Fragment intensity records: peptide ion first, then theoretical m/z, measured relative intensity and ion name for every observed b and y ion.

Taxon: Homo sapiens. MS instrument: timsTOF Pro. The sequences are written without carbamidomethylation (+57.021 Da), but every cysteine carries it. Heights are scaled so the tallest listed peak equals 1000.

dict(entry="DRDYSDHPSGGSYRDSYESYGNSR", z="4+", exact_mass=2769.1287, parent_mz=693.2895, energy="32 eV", mz=np.array([433.2154, 537.2178, 596.2787, 637.2576, 683.3107, 752.2845, 849.3611, 889.3435, 892.8771, 941.4036]), int=np.array([331, 356, 1000, 406, 481, 406, 612, 438, 494, 650]), annotation=["y4", "b9++", "y5", "b5", "y6", "b6", "y15++", "b7", "y16++", "y17++"])

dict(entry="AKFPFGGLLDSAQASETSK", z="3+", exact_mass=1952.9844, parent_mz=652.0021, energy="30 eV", mz=np.array([200.1394, 234.1448, 311.6558, 335.1925, 347.2078, 353.1896, 375.6851, 409.7316, 411.2036, 444.2605, 454.7196, 464.2351, 466.2737, 512.2331, 523.7871, 551.2672, 567.3031, 568.7751, 591.3289, 602.8217, 622.3043, 625.3171, 648.3504, 666.8510, 682.3386, 702.3695, 705.3719, 750.3629, 755.8728, 804.3992, 818.4559, 821.4000, 877.9334, 908.4319, 931.5400, 1023.4589, 1046.5669, 1136.5430, 1204.6361]), int=np.array([616, 419, 56, 419, 1000, 565, 874, 338, 424, 545, 621, 369, 424, 409, 384, 919, 298, 606, 313, 712, 889, 545, 202, 480, 252, 308, 359, 530, 657, 293, 480, 773, 485, 404, 485, 389, 51, 338, 313]), annotation=["b2", "y2", "y6++", "y3", "b3", "b7++", "y7++", "b8++", "y8++", "b4", "y9++", "y4", "b9++", "y10++", "b10++", "y5", "b11++", "y11++", "b5", "b12++", "y6", "y12++", "b6", "b13++", "y14++", "b14++", "b7", "y7", "y15++", "y16++", "b8", "y8", "y17++", "y9", "b9", "y10", "b10", "y11", "b12"])

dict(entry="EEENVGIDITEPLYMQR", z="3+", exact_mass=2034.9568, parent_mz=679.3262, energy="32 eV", mz=np.array([388.1350, 404.2127, 434.2180, 575.7999, 597.2814, 601.2464, 658.2679, 710.3654, 771.3519, 807.4182, 886.3788, 936.4608, 999.4630, 1037.5084, 1150.5925, 1229.5532, 1265.6195]), int=np.array([172, 405, 190, 175, 664, 212, 230, 354, 150, 1000, 394, 303, 182, 456, 219, 197, 182]), annotation=["b3", "y6++", "y3", "y9++", "y4", "b5", "b6", "y5", "b7", "y6", "b8", "y7", "b9", "y8", "y9", "b11", "y10"])